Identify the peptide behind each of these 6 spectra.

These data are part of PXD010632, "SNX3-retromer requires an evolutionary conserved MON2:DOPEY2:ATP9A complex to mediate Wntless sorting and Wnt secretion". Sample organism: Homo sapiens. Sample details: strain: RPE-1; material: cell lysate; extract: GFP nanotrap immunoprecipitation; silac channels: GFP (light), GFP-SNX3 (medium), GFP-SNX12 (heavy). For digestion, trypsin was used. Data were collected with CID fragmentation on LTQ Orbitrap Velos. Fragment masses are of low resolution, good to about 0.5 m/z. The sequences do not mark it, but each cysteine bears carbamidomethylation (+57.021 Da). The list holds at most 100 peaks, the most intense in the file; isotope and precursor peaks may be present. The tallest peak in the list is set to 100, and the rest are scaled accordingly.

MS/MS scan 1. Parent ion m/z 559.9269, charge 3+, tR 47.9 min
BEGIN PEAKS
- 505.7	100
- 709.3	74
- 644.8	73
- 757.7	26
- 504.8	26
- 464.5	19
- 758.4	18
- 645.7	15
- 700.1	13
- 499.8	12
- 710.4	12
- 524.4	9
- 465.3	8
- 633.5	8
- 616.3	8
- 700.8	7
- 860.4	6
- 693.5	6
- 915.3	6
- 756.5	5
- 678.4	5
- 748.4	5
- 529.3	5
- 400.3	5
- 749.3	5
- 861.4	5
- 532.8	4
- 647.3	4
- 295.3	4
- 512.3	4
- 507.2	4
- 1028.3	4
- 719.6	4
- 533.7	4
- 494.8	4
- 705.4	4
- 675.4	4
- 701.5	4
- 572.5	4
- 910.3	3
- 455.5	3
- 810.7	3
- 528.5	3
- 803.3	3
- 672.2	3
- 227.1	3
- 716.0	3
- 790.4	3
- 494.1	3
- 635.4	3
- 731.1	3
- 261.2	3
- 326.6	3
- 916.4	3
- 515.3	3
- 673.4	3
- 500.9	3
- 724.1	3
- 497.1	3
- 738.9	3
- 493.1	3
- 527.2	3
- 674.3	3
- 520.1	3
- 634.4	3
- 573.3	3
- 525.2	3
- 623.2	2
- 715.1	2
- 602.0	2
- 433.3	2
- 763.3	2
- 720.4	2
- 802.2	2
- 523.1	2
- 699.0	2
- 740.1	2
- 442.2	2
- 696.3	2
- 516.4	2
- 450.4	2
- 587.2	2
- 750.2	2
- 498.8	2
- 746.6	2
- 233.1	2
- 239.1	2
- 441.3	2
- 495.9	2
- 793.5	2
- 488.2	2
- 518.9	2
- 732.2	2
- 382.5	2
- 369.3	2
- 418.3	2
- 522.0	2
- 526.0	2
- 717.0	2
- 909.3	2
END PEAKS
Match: YPEGSSEER(+10.01)EAFTR(+10.01) (99%)
Matched peaks: 505.7 y13+++, 709.3 y12++, 644.8 y11++, 757.7 y13++, 464.5 y7++, 499.8 y13-H2O+++, 261.2 b2, 433.3 y3

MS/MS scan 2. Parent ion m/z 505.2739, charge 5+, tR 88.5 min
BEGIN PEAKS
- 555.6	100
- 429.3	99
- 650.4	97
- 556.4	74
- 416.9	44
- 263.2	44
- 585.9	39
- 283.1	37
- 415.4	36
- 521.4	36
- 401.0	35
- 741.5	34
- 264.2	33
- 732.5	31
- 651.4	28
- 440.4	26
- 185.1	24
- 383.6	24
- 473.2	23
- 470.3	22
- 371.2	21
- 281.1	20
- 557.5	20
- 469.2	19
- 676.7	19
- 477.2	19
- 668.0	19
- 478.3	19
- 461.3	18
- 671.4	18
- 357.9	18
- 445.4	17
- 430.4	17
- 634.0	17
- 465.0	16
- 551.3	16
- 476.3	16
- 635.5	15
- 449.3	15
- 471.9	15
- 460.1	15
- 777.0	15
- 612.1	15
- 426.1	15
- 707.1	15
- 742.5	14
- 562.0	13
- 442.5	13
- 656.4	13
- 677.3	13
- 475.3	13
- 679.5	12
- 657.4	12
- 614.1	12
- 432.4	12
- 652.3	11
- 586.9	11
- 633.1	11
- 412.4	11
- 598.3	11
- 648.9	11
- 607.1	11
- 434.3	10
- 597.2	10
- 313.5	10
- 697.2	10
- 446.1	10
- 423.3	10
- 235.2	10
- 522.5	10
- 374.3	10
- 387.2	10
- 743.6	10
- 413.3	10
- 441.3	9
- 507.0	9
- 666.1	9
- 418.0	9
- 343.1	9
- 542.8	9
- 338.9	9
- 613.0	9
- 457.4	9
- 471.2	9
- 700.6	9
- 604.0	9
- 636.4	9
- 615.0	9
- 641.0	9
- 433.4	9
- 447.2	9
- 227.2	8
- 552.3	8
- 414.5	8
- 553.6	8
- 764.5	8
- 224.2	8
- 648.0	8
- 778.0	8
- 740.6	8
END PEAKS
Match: HR(+6.02)LVNACLAEELPHIHAFEQK(+4.03) (95%)
Matched peaks: 429.3 b7++, 650.4 b11++, 585.9 b10++, 521.4 b9++, 741.5 y12++, 777.0 y13++, 707.1 b12++

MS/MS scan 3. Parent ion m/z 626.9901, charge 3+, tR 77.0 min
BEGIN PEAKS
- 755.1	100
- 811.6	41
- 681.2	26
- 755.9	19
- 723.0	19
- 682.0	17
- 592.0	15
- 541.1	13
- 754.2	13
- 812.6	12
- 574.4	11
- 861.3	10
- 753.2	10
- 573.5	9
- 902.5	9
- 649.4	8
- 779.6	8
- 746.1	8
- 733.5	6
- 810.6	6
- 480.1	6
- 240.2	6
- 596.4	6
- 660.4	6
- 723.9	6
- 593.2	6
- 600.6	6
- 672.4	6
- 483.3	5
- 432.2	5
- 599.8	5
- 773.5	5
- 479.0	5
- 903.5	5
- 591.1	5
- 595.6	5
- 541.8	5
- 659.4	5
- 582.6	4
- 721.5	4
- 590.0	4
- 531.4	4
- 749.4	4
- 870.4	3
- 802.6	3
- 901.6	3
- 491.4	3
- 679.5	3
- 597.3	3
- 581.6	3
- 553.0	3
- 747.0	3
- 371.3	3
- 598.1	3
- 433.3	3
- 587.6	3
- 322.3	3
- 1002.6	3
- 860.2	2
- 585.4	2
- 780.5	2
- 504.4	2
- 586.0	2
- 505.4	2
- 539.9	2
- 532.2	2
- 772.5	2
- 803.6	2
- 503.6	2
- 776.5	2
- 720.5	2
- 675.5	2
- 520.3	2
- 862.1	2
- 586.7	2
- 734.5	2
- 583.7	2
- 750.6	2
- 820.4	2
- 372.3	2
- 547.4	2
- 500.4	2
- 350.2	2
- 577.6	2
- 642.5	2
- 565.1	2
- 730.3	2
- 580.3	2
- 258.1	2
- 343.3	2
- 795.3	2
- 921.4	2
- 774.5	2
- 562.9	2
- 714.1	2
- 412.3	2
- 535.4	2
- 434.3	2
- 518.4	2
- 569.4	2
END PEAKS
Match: ASVLFDTM(+15.99)QHHLALNR(+10.01) (99%)
Matched peaks: 755.1 y12++, 811.6 y13++, 681.2 y11++, 861.3 y14++, 573.5 y9++, 733.5 y6, 596.4 y5, 483.3 y4, 870.4 y7, 371.3 b4

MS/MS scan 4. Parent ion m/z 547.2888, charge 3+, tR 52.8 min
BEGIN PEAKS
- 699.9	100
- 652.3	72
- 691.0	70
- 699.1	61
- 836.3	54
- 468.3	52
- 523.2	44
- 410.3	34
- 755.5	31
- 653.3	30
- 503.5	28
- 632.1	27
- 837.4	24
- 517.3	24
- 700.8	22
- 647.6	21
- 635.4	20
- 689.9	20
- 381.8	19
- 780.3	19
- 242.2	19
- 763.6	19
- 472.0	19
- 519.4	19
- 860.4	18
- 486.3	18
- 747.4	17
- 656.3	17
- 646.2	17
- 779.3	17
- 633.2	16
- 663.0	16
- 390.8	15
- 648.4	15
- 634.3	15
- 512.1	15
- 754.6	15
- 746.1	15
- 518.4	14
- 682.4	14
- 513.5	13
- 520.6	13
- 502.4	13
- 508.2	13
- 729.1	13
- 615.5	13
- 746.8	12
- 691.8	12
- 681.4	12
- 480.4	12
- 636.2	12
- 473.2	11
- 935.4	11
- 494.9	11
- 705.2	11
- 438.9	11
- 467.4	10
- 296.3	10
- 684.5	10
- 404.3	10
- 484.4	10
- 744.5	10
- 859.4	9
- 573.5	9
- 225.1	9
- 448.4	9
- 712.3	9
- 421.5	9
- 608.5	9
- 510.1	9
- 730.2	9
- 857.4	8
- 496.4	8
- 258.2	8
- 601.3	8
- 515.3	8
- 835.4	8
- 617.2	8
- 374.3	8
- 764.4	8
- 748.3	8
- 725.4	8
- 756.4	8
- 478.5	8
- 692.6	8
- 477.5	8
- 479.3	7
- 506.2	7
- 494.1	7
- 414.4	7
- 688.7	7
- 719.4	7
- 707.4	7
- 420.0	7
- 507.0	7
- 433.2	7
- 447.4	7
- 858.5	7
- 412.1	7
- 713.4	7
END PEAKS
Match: LQEK(+4.03)EDLQELNDR(+6.02) (99%)
Matched peaks: 699.9 y11++, 652.3 y5, 691.0 y11-H2O++, 523.2 y4, 410.3 y3, 653.3 y5 M+1, 635.4 y10++ or y5-NH3, 780.3 y6, 242.2 b2, 860.4 b7, 747.4 b6, 390.8 y6++, 494.9 b8++, 296.3 y2, 374.3 b6++, 748.3 b6 M+1, 506.2 y4-NH3, 447.4 y7++

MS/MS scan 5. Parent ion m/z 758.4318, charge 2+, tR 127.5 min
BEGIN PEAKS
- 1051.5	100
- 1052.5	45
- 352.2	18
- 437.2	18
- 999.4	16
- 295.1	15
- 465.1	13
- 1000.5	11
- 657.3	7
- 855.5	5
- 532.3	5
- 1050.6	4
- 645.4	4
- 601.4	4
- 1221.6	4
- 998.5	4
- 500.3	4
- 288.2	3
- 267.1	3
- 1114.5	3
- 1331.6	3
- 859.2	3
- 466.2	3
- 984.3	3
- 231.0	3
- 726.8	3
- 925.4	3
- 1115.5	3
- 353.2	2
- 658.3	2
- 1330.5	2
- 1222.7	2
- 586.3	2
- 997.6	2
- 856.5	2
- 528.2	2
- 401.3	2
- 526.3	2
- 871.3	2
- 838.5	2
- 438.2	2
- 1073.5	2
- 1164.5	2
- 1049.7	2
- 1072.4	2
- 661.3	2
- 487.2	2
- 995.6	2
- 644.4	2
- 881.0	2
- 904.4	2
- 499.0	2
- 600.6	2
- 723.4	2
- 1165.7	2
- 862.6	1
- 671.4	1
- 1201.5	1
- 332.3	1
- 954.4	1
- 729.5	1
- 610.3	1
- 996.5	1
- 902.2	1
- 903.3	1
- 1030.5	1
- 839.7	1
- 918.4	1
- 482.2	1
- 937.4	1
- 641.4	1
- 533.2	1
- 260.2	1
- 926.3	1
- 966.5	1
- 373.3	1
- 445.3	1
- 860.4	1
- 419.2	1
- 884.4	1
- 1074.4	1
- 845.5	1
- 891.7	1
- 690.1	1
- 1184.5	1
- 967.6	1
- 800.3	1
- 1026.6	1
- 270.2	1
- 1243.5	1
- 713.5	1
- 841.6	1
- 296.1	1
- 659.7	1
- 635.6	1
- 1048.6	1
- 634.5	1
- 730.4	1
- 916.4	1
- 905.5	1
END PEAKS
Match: M(+15.99)FGIPVVVAVNAFK(+8.01) (99%)
Matched peaks: 1051.5 y10, 1052.5 y10 M+1, 352.2 b3, 437.2 a4, 295.1 b2, 465.1 b4, 657.3 y6, 855.5 y8, 1221.6 y12, 267.1 a2, 466.2 b4 M+1, 353.2 b3 M+1, 658.3 y6 M+1, 1222.7 y12 M+1, 586.3 y5, 856.5 y8 M+1, 526.3 y10++

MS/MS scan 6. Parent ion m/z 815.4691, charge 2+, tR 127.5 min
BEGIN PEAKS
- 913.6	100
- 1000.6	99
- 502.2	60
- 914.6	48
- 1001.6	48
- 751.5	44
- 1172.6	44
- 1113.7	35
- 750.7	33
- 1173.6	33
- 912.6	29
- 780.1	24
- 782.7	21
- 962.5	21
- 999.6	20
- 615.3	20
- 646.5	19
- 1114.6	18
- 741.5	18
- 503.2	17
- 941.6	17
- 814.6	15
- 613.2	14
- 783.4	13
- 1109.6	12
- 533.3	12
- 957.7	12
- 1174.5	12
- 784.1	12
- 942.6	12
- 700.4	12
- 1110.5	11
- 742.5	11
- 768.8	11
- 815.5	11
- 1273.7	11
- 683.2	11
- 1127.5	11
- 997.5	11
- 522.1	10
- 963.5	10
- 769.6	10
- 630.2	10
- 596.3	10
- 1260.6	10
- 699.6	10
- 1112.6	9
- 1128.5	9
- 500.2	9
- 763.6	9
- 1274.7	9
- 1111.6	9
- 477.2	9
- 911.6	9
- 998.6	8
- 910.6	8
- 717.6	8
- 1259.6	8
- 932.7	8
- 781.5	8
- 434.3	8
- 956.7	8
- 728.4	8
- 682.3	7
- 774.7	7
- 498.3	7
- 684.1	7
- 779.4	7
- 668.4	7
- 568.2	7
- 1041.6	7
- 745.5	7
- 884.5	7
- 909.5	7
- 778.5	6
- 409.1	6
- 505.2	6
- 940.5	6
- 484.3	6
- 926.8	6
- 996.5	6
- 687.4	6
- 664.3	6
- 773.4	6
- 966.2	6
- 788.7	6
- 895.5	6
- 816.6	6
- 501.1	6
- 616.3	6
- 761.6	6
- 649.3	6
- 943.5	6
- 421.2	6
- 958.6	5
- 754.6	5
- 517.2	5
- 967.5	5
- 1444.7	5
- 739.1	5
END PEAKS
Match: NAGNCLSPAVIVGLLK(+4.03) (99%)
Matched peaks: 913.6 y9, 1000.6 y10, 914.6 y9 M+1, 1001.6 y10 M+1, 1113.7 y11, 646.5 y6, 1114.6 y11 M+1, 613.2 b6-NH3, 533.3 y5, 1273.7 y12, 630.2 b6, 500.2 b5-NH3, 1274.7 y12 M+1, 434.3 y4, 728.4 y7-NH3, 745.5 y7, 517.2 b5, 967.5 b10-NH3